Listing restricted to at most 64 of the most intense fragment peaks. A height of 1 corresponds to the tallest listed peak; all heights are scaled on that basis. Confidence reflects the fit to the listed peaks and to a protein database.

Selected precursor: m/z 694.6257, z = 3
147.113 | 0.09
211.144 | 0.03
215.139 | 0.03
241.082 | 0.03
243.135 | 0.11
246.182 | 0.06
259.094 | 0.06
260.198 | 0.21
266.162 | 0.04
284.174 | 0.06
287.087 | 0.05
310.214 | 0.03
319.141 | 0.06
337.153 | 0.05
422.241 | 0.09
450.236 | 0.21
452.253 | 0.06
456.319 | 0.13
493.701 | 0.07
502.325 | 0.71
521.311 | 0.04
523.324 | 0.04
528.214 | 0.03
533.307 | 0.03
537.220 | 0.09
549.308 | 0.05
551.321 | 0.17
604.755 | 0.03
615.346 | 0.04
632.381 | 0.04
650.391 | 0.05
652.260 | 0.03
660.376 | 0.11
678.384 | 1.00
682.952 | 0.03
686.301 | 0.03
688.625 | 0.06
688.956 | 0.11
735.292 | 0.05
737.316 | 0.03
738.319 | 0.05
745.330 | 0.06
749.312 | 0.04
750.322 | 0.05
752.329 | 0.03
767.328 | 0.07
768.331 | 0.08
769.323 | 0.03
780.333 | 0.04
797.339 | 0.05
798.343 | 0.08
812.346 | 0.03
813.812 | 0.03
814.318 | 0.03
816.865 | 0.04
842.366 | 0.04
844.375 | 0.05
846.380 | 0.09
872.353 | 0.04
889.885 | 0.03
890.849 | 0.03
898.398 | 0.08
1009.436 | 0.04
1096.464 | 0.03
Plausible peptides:
* [Acetyl]-DEYERHNSYTC[Carbamidomethyl]EATHK, probability 85%
Chemical formula: C86H124N26O33S
Calculated mass: 2080.8545 Da
Mass error: +0.4 ppm
Matched intensity: 23%
Bonds covered: 12 of 15
Measured neutral mass: 2080.855 Da
Fragment ions:
- y1, 147.113
- a2, 259.094
- y2-H2O, 266.162
- y2, 284.174
- b2, 287.087
- b7++, 493.701
- b8-H2O++, 528.214
- b8++, 537.220
- p-H2O+++, 688.625
- p-NH3+++, 688.956
- b5, 735.292
- y6, 745.330
- y12++, 752.329
- b12++, 813.812
- b12++ 13C, 814.318
- y13++, 816.865
- y7, 846.380
- b6, 872.353
- y14-NH3++, 889.885
- b14-H2O++, 890.849
- y14++, 898.398
- y8, 1009.436
- y9, 1096.464

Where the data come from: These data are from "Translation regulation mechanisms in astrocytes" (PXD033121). The sample derives from Mus musculus. Protein cleavage by trypsin. Tandem mass spectra were obtained on Q Exactive HF by means of HCD fragmentation.